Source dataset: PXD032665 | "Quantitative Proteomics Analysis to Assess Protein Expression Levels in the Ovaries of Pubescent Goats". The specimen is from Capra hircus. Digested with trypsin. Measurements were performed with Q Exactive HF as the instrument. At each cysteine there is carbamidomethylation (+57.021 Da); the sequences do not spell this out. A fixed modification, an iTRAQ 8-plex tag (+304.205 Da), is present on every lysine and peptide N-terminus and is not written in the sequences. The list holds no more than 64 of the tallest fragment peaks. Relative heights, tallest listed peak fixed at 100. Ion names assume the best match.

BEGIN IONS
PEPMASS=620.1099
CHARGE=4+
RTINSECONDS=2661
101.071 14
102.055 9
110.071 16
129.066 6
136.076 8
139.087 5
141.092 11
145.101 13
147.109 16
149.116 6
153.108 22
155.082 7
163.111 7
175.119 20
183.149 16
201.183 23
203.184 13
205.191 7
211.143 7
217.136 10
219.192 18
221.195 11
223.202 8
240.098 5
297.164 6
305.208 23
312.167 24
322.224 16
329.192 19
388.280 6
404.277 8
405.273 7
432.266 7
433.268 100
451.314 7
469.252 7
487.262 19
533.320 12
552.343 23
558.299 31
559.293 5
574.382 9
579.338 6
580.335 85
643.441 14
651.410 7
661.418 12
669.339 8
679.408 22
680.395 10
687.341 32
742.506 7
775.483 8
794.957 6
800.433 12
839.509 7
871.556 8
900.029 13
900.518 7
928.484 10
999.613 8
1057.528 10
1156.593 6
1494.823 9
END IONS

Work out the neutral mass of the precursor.
That works out to 2476.410 Da: (m/z − 1.00728) × 4.

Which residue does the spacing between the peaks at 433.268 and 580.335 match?
Taking the difference yields 147.067, in agreement with phenylalanine (F), residue mass 147.068.

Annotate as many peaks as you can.
mz,ion
175.12,y1
329.19,y3
487.26,y5
558.30,y6
687.34,y7
800.43,y8
928.48,y9
1057.53,y10
1156.59,y11
794.96,y12++
900.03,y14++
433.27,b1
580.34,b2
679.41,b3
661.42,b6++
775.48,b8++
839.51,b9++
312.17,y3-NH3
469.25,y5-H2O
669.34,y7-H2O
405.27,a1
552.34,a2
651.41,a3
129.07,AG internal
155.08,PG internal
183.15,PI-CO internal
211.14,PI internal
643.44,PIK internal
871.56,PIKVE internal
999.61,PIKVEQ internal
101.07,immonium Q
102.06,immonium E

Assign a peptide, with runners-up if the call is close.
{"QFVPIKVEQIEAGTPGR": "near certain, 99%"}

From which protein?
Thioredoxin reductase 1, cytoplasmic (A0A8C2NLX1), residues 339 to 355; number of other genes with the same peptide: 2.

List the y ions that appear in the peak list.
y1, y3, y5, y6, y7, y8, y9, y10, y11, y12 and y14.

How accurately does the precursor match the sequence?
The calculated m/z comes out at 620.1139, for an error of -6.4 ppm.

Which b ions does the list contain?
b1, b2, b3, b6, b8 and b9.